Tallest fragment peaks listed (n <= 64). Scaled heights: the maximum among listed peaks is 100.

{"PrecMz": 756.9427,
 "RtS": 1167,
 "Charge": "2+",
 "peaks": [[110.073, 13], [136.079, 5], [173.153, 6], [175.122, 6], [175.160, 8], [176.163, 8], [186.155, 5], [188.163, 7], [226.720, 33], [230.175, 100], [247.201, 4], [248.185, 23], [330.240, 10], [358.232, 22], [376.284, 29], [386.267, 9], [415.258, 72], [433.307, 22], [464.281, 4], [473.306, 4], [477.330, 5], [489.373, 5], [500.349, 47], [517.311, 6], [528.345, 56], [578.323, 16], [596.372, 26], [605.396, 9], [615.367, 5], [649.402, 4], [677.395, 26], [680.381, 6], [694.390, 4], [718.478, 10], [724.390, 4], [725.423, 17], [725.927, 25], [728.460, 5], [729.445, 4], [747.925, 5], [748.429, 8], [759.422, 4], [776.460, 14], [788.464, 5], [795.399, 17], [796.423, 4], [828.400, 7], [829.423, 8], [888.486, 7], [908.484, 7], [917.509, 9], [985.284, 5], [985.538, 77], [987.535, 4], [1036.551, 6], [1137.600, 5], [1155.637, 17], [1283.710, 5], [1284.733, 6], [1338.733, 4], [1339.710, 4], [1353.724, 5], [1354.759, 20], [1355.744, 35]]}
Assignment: [TMT6plex]-QGIPYEYGK[TMT6plex]
Match confidence: high
Modifications: a TMT 6/10/11-plex tag on the N-terminus and a TMT 6/10/11-plex tag on K9 | Monoisotopic mass: 1511.8390 Da | Precursor mass error: +21.1 ppm | Cleavages seen: 8 of 8
Peak annotations: {"whole tag": 230.175, "y6": 985.538, "b2": 415.258, "b3": 528.345, "a3": 500.349, "y1": 376.284, "y3": 596.372, "y2": 433.307, "b1": 358.232, "y8": 1155.637, "y4": 725.423, "y8++": 578.323, "a1": 330.240, "b6": 917.509, "precursor-NH3++": 748.429, "y5": 888.486, "imm(Y)": 136.079, "b5": 788.464, "b8": 1137.600}

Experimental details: The origin of the sample is Arabidopsis thaliana. Sample details: material: whole seedlings. The protease used was trypsin. The measurements used Q Exactive as the mass spectrometer and HCD for fragmentation.